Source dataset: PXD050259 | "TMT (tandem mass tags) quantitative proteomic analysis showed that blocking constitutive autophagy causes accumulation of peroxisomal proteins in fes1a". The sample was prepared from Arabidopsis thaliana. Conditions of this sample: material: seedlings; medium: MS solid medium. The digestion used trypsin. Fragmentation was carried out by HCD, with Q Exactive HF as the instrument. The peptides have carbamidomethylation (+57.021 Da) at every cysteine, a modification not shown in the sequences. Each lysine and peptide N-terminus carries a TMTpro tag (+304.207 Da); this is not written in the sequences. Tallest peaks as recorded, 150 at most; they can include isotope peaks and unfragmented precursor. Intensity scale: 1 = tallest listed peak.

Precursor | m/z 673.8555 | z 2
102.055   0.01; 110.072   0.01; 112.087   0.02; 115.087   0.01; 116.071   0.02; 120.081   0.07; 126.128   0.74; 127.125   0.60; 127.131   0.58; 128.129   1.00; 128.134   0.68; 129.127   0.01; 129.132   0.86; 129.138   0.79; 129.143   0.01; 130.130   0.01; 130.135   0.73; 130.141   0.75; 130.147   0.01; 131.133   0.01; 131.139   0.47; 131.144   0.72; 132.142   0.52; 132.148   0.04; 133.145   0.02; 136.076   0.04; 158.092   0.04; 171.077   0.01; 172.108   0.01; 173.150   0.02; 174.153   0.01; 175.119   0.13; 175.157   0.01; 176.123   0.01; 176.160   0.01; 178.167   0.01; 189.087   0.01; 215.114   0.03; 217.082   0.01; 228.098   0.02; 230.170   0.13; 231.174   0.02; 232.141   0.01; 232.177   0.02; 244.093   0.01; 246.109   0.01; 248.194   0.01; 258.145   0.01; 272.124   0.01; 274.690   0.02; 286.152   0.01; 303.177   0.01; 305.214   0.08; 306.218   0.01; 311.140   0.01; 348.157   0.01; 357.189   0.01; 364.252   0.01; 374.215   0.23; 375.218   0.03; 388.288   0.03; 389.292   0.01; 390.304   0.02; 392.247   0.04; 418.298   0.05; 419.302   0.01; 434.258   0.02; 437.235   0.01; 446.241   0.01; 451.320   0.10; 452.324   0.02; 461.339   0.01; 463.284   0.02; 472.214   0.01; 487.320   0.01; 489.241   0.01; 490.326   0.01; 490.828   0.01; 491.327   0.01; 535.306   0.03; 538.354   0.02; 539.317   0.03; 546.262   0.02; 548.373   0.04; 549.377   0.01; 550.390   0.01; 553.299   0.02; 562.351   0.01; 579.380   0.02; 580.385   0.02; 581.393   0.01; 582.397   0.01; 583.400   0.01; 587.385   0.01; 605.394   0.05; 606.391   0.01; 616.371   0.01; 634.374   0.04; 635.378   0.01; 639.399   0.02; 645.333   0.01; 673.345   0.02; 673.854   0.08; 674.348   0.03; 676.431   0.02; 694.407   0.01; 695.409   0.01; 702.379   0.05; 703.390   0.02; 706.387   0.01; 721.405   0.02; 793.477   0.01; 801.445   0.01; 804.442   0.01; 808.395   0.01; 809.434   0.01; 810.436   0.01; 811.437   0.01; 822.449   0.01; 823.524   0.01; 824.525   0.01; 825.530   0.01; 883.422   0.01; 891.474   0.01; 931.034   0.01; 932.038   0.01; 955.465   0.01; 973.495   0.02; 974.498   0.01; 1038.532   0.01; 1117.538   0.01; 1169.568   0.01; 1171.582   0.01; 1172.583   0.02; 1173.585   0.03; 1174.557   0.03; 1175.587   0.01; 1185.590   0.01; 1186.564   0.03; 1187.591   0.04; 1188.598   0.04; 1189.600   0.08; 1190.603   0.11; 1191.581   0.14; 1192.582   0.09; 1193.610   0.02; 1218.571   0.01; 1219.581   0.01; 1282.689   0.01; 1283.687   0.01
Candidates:
1. SFYVGDAAGR | very strong
Theoretical neutral mass: 1345.6951 Da
Error: +1.0 ppm
Neutral mass: 1345.696 Da
Fragment assignments: 175.119 y1+, 232.141 y2+, 303.177 y3+, 374.215 y4+, 489.241 y5+, 546.262 y6+, 645.333 y7+, 808.395 y8+, 955.465 y9+, 392.247 b1+, 539.317 b2+, 702.379 b3+, 801.445 b4+, 973.495 b6+, 1172.583 b9+, 158.092 y1-NH3+, 215.114 y2-NH3+, 286.152 y3-NH3+, 357.189 y4-NH3+, 472.214 y5-NH3+, 364.252 a1+, 673.854 precursor++, 244.093 int(GDA), 272.124 int(VGD), 112.087 immonium R-NH3, 120.081 immonium F, 136.076 immonium Y, 305.214 whole tag, 126.128 reporter, 127.125 reporter, 127.131 reporter, 128.129 reporter, 128.134 reporter, 129.127 reporter, 129.132 reporter, 129.138 reporter, 129.143 reporter, 130.130 reporter, 130.135 reporter, 130.141 reporter, 130.147 reporter, 131.133 reporter, 131.139 reporter, 131.144 reporter, 132.142 reporter, 132.148 reporter, 133.145 reporter, 176.123 y1+ 13C, 306.218 whole tag 13C, 375.218 y4+ 13C, 974.498 b6+ 13C
Probable co-eluting peptide: ETVSTSEGTFAGPK, charge 3, m/z 673.70; its peaks: 451.320 y1+, 535.306 b2+, 548.373 y2+, 605.394 y3+, 634.374 b3+, 676.431 y4+, 721.405 b4+, 822.449 b5+, 1038.532 b7+